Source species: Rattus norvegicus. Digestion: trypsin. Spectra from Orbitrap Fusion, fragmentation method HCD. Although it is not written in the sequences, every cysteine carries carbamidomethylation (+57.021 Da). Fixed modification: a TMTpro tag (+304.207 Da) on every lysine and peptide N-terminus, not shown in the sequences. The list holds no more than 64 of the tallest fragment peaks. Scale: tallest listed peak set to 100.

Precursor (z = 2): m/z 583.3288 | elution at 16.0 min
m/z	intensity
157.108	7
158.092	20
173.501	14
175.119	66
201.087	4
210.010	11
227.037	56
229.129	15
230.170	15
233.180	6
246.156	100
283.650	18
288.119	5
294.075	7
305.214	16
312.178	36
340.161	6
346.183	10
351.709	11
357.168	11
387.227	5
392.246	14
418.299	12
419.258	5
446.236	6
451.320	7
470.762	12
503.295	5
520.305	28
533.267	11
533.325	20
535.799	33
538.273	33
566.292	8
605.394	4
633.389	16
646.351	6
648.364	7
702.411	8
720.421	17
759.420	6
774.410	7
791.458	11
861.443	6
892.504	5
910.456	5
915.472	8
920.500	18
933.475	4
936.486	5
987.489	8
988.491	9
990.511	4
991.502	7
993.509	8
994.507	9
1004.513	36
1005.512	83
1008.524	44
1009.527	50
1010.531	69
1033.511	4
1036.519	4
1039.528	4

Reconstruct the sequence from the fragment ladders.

Precursor record: m/z 583.3288 | charge 2+ | neutral mass 1164.643 Da.

y fragments, read from the C-terminus, starting with one water and one proton (19.018):
y1 175.119: +156.101 = R
y2 246.156: +71.037 = A
y4 446.236: +200.080 = a gap that fits A + E (order open)
y5 533.267: +87.031 = S
y6 646.351: +113.084 = L/I
y7 774.410: +128.059 = Q
Mass difference, last y ion to MH+: 391.24 = S with the terminal +304.21

From a start of one proton (1.007), the b ions read from the N-terminal end:
b1 392.246: +391.239 = S with the terminal +304.21
b2 520.305: +128.059 = Q
b3 633.389: +113.084 = L/I
b4 720.421: +87.032 = S
b5 791.458: +71.037 = A
b6 920.500: +129.042 = E
MH+ - H2O - last b ion: 227.14 = a gap that fits A + R, or L/I + N, or Q + V (order open)

matched_peptide = SQISAEAR; calculated_mass = 1164.642 Da. The masses do not tell L from I, so that choice is not read from the ladders.

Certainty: 0.99
Labelled peaks: 157.108: y1-H2O; 158.092: y1-NH3; 175.119: y1; 229.129: y2-NH3; 246.156: y2; 288.119: int SAE; 305.214: whole tag; 392.246: b1; 446.236: y4; 520.305: b2; 533.267: y5; 605.394: a3; 633.389: b3; 646.351: y6; 702.411: b4-H2O; 720.421: b4; 774.410: y7; 791.458: b5; 892.504: a6; 920.500: b6